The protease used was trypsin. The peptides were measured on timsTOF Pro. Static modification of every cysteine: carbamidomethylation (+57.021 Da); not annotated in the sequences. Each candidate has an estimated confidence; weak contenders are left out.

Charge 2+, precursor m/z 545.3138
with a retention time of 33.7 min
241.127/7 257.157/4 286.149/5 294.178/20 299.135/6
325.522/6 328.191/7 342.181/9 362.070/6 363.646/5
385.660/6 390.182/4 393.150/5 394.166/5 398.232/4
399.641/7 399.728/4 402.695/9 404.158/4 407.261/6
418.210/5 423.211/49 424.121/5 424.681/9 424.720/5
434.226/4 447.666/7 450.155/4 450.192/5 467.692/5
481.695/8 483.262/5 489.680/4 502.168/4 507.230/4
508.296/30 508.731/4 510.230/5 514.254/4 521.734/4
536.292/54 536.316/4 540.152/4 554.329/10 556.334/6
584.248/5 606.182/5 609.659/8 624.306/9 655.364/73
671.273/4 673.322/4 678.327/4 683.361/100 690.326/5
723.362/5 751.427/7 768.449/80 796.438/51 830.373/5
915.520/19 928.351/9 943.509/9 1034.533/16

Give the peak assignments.
294.178 → y_2+ +FK
407.261 → y_3+ +I
554.329 → y_4+ +F
286.149 → b_2+ +RE
423.211 → b_3+ +H
536.292 → b_4+ +L
683.361 → b_5+ +F
342.181 → b_5++
796.438 → b_6+ +I
943.509 → b_7+ +F
915.520 → y_7-H2O+
508.296 → a_4+
655.364 → a_5+
768.449 → a_6+
536.316 → prec-H2O++

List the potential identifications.
#1 REHLFIFK: 99%